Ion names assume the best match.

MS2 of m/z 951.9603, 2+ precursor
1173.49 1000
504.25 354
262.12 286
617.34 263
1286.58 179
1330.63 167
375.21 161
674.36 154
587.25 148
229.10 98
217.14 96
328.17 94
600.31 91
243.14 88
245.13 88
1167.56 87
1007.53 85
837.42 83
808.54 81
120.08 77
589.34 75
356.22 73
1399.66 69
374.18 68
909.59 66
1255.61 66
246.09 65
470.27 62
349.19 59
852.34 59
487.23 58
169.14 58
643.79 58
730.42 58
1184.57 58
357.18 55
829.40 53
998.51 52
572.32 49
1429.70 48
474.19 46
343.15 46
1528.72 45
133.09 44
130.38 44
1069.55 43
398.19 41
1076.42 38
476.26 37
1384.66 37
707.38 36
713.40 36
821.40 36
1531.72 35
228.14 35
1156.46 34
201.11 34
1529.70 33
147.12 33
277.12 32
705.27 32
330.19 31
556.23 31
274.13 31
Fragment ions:
705.27 → y6
852.34 → y7
1173.49 → y10
587.25 → y10++
1286.58 → y11
643.79 → y11++
1399.66 → y12
1528.72 → y13
821.40 → y14++
262.12 → b2
375.21 → b3
504.25 → b4
617.34 → b5
730.42 → b6
1156.46 → y10-NH3
487.23 → b4-NH3
600.31 → b5-NH3
713.40 → b6-NH3
476.26 → a4
589.34 → a5
228.14 → int NI
243.14 → int IE
356.22 → int IEI
357.18 → int NIE
470.27 → int NIEI
120.08 → immonium F
Best match: FNIEIIPSHFN(-nh3)GEC(cam)SR
Probability correct: 70%
Runners-up: none of these (30%)
Observed mass: 1901.906 Da

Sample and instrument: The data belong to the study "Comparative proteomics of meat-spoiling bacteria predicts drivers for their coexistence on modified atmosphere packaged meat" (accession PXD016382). The sample: material: bacterial cells; medium: meat simulation medium; time: exponential growth phase. Protease used: trypsin. Spectra were acquired by HCD fragmentation; the instrument was Q Exactive HF-X.